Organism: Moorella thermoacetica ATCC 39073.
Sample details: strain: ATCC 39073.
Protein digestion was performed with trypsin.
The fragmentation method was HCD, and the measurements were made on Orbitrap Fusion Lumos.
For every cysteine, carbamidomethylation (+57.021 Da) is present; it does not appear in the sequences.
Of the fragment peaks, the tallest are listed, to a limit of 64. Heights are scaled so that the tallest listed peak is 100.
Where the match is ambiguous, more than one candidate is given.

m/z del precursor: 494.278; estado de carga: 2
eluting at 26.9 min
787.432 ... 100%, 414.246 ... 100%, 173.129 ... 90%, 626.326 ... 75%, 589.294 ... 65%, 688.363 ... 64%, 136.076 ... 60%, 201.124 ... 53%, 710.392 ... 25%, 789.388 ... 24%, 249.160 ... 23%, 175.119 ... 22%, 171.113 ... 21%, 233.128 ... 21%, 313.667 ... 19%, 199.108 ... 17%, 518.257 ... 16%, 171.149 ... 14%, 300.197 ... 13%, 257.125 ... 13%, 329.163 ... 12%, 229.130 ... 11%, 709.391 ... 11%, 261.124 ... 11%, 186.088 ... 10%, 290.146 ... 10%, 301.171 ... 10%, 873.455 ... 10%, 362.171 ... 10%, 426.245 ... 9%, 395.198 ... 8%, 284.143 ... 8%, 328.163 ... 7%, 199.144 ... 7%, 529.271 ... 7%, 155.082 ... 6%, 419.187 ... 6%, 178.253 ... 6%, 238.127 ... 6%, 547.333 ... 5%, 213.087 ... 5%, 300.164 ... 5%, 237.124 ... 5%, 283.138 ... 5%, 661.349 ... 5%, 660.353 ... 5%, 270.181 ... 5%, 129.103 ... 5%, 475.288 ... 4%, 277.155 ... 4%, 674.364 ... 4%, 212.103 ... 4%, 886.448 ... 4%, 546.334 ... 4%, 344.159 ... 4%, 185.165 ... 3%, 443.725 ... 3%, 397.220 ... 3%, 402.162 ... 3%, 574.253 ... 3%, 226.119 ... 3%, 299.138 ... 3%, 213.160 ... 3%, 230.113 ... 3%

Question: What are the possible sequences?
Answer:
#1 TVVVAVEDR, probability 99%

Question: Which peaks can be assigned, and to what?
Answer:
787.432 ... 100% [y7], 414.246 ... 100% [none], 173.129 ... 90% [a2], 626.326 ... 75% [none], 589.294 ... 65% [y5], 688.363 ... 64% [y6], 136.076 ... 60% [none], 201.124 ... 53% [b2], 710.392 ... 25% [none], 789.388 ... 24% [none], 249.160 ... 23% [none], 175.119 ... 22% [y1], 171.113 ... 21% [int. VA], 233.128 ... 21% [none], 313.667 ... 19% [none], 199.108 ... 17% [none], 518.257 ... 16% [y4], 171.149 ... 14% [int. VV-CO], 300.197 ... 13% [none], 257.125 ... 13% [none], 329.163 ... 12% [none], 229.130 ... 11% [none], 709.391 ... 11% [none], 261.124 ... 11% [none], 186.088 ... 10% [none], 290.146 ... 10% [y2], 301.171 ... 10% [none], 873.455 ... 10% [none], 362.171 ... 10% [none], 426.245 ... 9% [none], 395.198 ... 8% [none], 284.143 ... 8% [none], 328.163 ... 7% [none], 199.144 ... 7% [int. VV], 529.271 ... 7% [none], 155.082 ... 6% [none], 419.187 ... 6% [y3], 178.253 ... 6% [none], 238.127 ... 6% [none], 547.333 ... 5% [none], 213.087 ... 5% [none], 300.164 ... 5% [none], 237.124 ... 5% [none], 283.138 ... 5% [none], 661.349 ... 5% [none], 660.353 ... 5% [none], 270.181 ... 5% [int. VVA], 129.103 ... 5% [none], 475.288 ... 4% [none], 277.155 ... 4% [none], 674.364 ... 4% [none], 212.103 ... 4% [none], 886.448 ... 4% [none], 546.334 ... 4% [none], 344.159 ... 4% [none], 185.165 ... 3% [none], 443.725 ... 3% [none], 397.220 ... 3% [none], 402.162 ... 3% [y3-NH3], 574.253 ... 3% [none], 226.119 ... 3% [none], 299.138 ... 3% [none], 213.160 ... 3% [none], 230.113 ... 3% [none]
Probable second peptide in the scan: TPYPDPAAR, 2+, precursor 494.25. Ions: b2 199.108, b3 362.171, y4 414.246, y5 529.271, b5 574.253, y6 626.326, y7 789.388, y8 886.448